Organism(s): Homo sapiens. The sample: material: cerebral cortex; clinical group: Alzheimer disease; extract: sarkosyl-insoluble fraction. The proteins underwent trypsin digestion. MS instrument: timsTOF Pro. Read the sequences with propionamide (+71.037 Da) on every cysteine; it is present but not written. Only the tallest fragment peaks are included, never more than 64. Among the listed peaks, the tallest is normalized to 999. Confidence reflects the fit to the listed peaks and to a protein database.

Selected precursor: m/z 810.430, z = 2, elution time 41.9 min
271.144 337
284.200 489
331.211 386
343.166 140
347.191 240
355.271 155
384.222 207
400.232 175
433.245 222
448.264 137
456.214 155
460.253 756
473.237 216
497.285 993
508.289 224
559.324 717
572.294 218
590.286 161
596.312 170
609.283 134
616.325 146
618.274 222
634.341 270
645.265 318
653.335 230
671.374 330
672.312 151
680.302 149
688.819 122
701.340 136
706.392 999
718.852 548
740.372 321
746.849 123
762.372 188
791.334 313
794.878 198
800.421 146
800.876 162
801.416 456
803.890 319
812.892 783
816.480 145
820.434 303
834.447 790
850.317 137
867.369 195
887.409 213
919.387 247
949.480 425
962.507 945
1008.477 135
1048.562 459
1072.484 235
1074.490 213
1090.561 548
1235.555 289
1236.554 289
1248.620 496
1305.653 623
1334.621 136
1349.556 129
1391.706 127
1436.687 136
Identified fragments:
1048.562  y10
801.416  p-H2O^2
949.480  y9
671.374  b6
820.434  y8
634.341  y6
347.191  y3
572.294  b5
473.237  b4
456.214  b4-NH3
616.325  y6-H2O
800.421  b7
Assignment: TKENVVQ[Deamidated]SVTSVAEK [75%]
Measured neutral mass: 1618.845 Da